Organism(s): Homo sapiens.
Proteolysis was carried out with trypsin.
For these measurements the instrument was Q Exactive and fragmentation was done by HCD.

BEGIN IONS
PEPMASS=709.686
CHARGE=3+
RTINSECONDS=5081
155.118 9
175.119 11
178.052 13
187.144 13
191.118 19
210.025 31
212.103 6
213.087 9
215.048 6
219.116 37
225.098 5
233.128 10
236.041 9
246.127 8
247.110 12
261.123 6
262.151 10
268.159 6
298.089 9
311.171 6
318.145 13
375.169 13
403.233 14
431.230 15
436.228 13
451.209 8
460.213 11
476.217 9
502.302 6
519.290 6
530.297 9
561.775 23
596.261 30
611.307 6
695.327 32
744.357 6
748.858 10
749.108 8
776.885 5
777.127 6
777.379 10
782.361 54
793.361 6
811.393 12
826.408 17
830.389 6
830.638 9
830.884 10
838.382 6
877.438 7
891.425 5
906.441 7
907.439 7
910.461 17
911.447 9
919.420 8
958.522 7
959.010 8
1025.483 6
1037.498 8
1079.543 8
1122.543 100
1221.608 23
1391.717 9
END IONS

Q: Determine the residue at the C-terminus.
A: Arginine, symbol R.

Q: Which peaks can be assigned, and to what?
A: 175.119 (y1); 219.116 (a2); 247.110 (b2); 262.151 (y2); 311.171 (b3-CH4SO); 318.145 (PYG internal); 375.169 (b3); 431.230 (PYGI internal); 476.217 (b4); 519.290 (y4); 530.297 (PYGIV internal); 561.775 (y9++); 611.307 (y10++); 793.361 (b7); 811.393 (y6); 906.441 (b8); 907.439 (b8 iso1); 910.461 (y7); 1025.483 (y8); 1122.543 (y9); 1221.608 (y10); 1391.717 (y12)

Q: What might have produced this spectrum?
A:
#1 M(ox)VQTPYGIVPDVYEKESR: 0.99

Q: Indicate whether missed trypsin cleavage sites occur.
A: Missed cleavage count: 1; located after K15.

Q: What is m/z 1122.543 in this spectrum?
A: Peak at m/z 1122.543, assigned y9: the last 9 residues (PDVYEKESR), charge 1+.

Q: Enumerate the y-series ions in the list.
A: y1, y2, y4, y6, y7, y8, y9, y10 and y12.

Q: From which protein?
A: Dual specificity protein phosphatase 14 (DUSP14, O95147), residues 173 to 190.